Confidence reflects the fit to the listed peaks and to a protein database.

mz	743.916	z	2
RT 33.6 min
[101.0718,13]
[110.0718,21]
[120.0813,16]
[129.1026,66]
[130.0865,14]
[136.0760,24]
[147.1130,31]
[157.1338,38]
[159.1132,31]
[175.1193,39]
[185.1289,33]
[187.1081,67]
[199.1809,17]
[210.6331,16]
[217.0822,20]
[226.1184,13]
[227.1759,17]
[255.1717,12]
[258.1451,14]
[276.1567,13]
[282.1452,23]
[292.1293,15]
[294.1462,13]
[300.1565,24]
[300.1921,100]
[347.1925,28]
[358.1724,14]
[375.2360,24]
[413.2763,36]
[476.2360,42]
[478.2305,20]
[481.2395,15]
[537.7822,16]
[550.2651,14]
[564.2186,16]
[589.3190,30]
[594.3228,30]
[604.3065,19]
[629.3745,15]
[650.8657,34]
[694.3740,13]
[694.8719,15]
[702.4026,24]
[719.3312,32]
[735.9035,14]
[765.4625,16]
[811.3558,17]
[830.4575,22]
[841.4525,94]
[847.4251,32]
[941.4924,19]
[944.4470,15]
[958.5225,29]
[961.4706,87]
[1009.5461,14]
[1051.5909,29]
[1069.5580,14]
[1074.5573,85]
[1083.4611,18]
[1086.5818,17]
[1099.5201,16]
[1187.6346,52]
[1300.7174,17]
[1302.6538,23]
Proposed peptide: SVLLLNKDNDISR
Certainty: 99%
Close rivals: none
Modified residues: none
Formula: C63H111N19O22
Theoretical neutral mass: 1485.8151 Da
Share of listed intensity explained: 44%
Bond coverage: 9 of 12
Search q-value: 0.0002
Neutral mass: 1485.817 Da
Interpreted peaks: [(175.1193, "y1"), (375.2360, "y3"), (604.3065, "y5"), (719.3312, "y6"), (847.4251, "y7"), (961.4706, "y8"), (481.2395, "y8++"), (1074.5573, "y9"), (537.7822, "y9++"), (1187.6346, "y10"), (594.3228, "y10++"), (1300.7174, "y11"), (650.8657, "y11++"), (187.1081, "b2"), (300.1921, "b3"), (413.2763, "b4"), (944.4470, "y8-NH3"), (159.1132, "a2"), (199.1809, "LL-CO internal"), (227.1759, "LL internal"), (358.1724, "NKD internal")]
Probable second peptide in the scan: LADTQQQLIEAEK, charge 2, m/z 743.89; its peaks: y1 147.1130, b2 185.1289, y2 276.1567, b3 300.1565, y3 347.1925, y4 476.2360, y5 589.3190, y6 702.4026, y7 830.4575, y8 958.5225, y9 1086.5818, y11 1302.6538

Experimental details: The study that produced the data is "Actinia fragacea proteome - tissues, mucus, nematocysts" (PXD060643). Taxonomy: Actinia fragacea. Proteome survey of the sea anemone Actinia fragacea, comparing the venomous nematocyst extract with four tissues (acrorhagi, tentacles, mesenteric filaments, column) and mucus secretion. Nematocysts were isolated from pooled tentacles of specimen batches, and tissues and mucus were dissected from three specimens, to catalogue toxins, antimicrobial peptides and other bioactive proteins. Proteolysis: trypsin. Instrument: Q Exactive HF, HCD.